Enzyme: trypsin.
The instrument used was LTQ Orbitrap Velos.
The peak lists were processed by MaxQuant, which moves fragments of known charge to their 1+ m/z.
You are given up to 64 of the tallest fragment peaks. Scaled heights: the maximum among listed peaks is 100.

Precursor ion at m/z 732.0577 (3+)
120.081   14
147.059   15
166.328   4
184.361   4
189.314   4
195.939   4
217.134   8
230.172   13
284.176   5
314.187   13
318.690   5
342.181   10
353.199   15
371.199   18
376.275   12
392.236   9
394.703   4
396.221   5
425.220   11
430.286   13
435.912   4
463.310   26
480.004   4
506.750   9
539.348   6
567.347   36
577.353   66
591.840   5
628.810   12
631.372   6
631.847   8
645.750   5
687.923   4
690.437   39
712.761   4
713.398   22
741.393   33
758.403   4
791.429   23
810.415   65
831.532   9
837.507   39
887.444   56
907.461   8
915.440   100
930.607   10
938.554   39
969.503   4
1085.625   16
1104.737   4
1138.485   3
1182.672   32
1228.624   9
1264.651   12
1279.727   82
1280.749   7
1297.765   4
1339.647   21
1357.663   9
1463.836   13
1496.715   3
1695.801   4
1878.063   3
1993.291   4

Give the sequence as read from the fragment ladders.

Precursor m/z 732.0577 at 3+ works out to 2193.151 Da neutral mass.

y series (read from the C-terminus; start 19.018, water plus a proton):
y1 376.275: +357.257 = K(+229.16)
y2 463.310: +87.035 = S
y3 577.353: +114.043 = N
y4 690.437: +113.084 = L/I
y5 837.507: +147.070 = F
y6 938.554: +101.047 = T
y7 1085.625: +147.071 = F
y8 1182.672: +97.047 = P
y9 1279.727: +97.055 = P
Mass difference, last y ion to MH+: 914.43 = an unresolved gap

Starting from a proton (1.007), the b series reads from the N-terminus:
b2 430.286: +429.279 = a gap that may be L/I + S, or T + V, after taking off the terminal +229.16 (this step gives no order)
b3 567.347: +137.061 = H
b4 741.393: +174.046 = C(+71.04)
b5 915.440: +174.047 = C(+71.04)
b 1357.663: +442.223 = an unresolved gap

That gives (429.279 Da)HC(+71.04)C(+71.04)PPFTFLNSK(+229.16); these steps do not settle the rest. Read L as L or I.

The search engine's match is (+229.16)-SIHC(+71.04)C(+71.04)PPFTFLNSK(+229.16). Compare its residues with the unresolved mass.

(+229.16)-SI weighs 429.279, for the gap of 429.279.
Calculated mass 2193.148 Da; observed 2193.151 Da.

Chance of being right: 0.99
What each peak is: 376.275 = y(1), 463.310 = y(2), 577.353 = y(3), 690.437 = y(4), 837.507 = y(5), 938.554 = y(6), 1085.625 = y(7), 1182.672 = y(8), 591.840 = y(8)^2, 1279.727 = y(9), 430.286 = b(2), 567.347 = b(3), 284.176 = b(3)^2, 741.393 = b(4), 371.199 = b(4)^2, 915.440 = b(5), 506.750 = b(6)^2, 628.810 = b(8)^2, 1357.663 = b(9), 1339.647 = b(9)-H2O, 539.348 = a(3), 713.398 = a(4), 887.444 = a(5), 342.181 = internal PPF, 120.081 = imm F, 230.172 = tag ion